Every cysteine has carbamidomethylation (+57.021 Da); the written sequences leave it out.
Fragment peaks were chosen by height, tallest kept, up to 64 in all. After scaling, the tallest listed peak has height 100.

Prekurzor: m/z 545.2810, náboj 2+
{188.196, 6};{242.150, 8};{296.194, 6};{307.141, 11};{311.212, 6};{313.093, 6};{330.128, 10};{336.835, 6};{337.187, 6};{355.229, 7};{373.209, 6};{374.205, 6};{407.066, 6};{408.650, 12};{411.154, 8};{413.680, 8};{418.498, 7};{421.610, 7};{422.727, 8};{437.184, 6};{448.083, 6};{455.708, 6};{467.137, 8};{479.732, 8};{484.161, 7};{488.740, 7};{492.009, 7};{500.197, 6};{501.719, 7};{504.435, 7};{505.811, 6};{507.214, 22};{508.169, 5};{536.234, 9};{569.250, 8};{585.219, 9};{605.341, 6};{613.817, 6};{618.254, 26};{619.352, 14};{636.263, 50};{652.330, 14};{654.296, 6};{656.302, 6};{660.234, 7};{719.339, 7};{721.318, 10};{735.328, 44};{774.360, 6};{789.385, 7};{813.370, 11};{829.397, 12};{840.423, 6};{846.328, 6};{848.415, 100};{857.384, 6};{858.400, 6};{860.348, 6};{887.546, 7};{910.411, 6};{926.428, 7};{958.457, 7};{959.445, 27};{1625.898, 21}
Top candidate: LQLVEAECK - very high
Modified residues: only the fixed ones
Monoisotopic mass: 1088.5536 Da
Intensity explained: 47%
Backbone bonds with an ion: 6 of 8
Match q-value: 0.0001
From protein: Rab GTPase-activating protein 1 (RABGAP1, F1N746)
Organism: Bos taurus
Peak identities: y2 at 307.141; y4 at 507.214; y5 at 636.263; y6 at 735.328; y7 at 848.415; y8++ at 488.740; b2 at 242.150; b3 at 355.229; y5-H2O at 618.254; y8-H2O at 958.457; y8-NH3 at 959.445; y8-H2O++ at 479.732; b8-NH3 at 926.428; int(EAE) at 330.128

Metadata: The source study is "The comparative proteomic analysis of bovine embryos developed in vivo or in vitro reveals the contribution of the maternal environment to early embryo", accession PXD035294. In terms of species, the sample is from Bos taurus. Recorded for this sample: material: pool of 4 embryos; time: 8-12 cell stage. The protease used was trypsin. Instrument | timsTOF.